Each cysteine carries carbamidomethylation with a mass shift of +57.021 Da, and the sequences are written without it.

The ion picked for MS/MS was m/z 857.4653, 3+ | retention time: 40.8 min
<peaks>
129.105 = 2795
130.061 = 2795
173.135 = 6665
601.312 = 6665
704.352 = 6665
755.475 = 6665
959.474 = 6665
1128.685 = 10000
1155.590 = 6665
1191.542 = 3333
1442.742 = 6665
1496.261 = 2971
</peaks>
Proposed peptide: VLIMSSVVSLVASEPVGTYGYLASK, 0.60; or none of these, 0.40
What each peak is:
y9: 959.474
b11: 1128.685
y11: 1155.590
y14: 1442.742

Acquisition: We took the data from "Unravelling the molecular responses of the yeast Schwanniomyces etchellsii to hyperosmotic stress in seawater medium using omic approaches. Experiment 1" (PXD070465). Sample conditions: organism: Schwanniomyces etchellsii; strain: CECT 11406; material: yeast cells. The digesting enzyme was trypsin. Spectra were acquired on TripleTOF 6600+.